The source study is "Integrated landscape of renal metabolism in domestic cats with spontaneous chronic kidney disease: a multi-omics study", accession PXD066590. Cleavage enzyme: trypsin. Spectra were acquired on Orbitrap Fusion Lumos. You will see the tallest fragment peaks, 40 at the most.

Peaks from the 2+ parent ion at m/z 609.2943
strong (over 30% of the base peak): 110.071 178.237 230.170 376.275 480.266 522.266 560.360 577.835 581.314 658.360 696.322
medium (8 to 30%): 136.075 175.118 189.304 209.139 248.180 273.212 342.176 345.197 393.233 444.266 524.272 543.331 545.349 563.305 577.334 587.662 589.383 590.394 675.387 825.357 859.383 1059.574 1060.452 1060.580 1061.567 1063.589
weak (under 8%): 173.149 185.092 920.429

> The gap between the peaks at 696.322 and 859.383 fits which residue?
The gap is 163.061, which matches tyrosine (Y), residue mass 163.063.

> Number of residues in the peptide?
A total of 8 residues.

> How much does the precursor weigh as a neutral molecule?
The m/z less the proton mass (1.00728), all multiplied by 2, is 1216.574 Da.

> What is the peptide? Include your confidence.
(+229.16)-YMGDYPSR (confidence 0.98)

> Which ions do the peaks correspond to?
136.075 = imm(Y); 175.118 = y1+; 230.170 = whole tag; 342.176 = y3-NH3+; 393.233 = b1+; 522.266 = y4+; 524.272 = b2+; 696.322 = b4+; 825.357 = y7+; 859.383 = b5+